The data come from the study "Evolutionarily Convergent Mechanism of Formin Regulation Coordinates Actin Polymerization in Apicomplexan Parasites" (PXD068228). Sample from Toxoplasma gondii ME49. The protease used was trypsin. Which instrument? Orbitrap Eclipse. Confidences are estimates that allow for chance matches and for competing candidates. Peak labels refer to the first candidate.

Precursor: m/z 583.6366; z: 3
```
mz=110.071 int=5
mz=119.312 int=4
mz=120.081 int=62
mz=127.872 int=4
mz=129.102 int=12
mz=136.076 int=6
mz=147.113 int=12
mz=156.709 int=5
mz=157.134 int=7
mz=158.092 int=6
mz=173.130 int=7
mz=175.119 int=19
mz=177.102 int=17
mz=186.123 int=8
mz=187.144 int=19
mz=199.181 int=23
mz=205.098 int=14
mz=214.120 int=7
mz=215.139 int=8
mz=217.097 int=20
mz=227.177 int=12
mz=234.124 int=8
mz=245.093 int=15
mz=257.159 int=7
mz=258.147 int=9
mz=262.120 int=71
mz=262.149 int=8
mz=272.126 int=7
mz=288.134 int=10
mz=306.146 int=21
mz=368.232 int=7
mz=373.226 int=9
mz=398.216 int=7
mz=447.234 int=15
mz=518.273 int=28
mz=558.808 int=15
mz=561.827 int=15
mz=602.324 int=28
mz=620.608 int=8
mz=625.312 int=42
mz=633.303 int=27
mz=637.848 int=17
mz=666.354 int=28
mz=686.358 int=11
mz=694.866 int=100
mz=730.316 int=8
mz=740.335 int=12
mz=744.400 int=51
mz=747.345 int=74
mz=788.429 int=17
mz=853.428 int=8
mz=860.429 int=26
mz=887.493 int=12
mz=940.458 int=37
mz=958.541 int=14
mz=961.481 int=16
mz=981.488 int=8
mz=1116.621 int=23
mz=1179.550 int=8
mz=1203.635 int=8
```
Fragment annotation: y1 +K 147.11, y6 788.43, y7 +V 887.49, y8 +A 958.54, y10 +GT 1116.62, y10++ 558.81, y11 +S 1203.64, y11++ 602.32, y12++ +A 637.85, y13++ +G 666.35, y14++ +G 694.87, y15++ +V 744.40, b2 +FN 262.12, b7 633.30, b11 961.48, y1-H2O 129.10, y2-NH3 258.15, y14-NH3++ 686.36, b2-NH3 245.09, a2 234.12, internal-NV-CO 186.12, internal-NV 214.12, imm(F) 120.08
Potential peptides: {"FNVGGASGTAVVREEQK": 0.99}
Modified residues: none
Chemical formula: C74H121N23O26
Monoisotopic mass: 1747.8853 Da
Precursor mass error: +1.5 ppm
Matched intensity: 51%
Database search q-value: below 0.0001